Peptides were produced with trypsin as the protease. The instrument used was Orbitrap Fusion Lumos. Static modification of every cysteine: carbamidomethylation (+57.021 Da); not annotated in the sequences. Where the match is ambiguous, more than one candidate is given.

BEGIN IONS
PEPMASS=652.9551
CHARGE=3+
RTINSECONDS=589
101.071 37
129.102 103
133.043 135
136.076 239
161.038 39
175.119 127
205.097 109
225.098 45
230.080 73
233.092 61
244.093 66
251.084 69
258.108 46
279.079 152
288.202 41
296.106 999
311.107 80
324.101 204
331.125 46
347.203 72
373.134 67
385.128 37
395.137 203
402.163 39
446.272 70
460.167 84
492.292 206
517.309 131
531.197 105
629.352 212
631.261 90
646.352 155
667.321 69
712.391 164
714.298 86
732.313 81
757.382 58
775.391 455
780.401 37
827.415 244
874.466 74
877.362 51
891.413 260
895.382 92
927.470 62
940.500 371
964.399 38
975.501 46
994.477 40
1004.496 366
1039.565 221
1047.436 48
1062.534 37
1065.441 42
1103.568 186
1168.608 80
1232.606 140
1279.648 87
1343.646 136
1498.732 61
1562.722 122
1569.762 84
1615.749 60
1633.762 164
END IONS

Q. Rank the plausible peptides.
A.
1. CYASDQEVLDM[+15.9949]HGFLR, 99%

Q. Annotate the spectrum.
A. 175.119 = y1, 288.202 = y2, 492.292 = y4, 629.352 = y5, 891.413 = y7, 1004.496 = y8, 1103.568 = y9, 1232.606 = y10, 1562.722 = y13, 1633.762 = y14, 324.101 = b2, 395.137 = b3, 712.391 = y6-CH4SO, 827.415 = y7-CH4SO, 940.500 = y8-CH4SO, 1039.565 = y9-CH4SO, 1168.608 = y10-CH4SO, 1343.646 = y11-NH3, 1498.732 = y13-CH4SO, 1569.762 = y14-CH4SO, 1615.749 = y14-H2O, 133.043 = a1, 296.106 = a2, 205.097 = GF internal, 244.093 = DQ internal, 258.108 = QE internal, 331.125 = SDQ internal, 373.134 = DQE internal, 402.163 = ASDQ internal, 460.167 = SDQE internal, 101.071 = Q immonium, 136.076 = Y immonium

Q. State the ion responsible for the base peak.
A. Ion: a2. m/z: 296.106. Corresponds to the first 2 residues (CY), charge 1+, minus CO.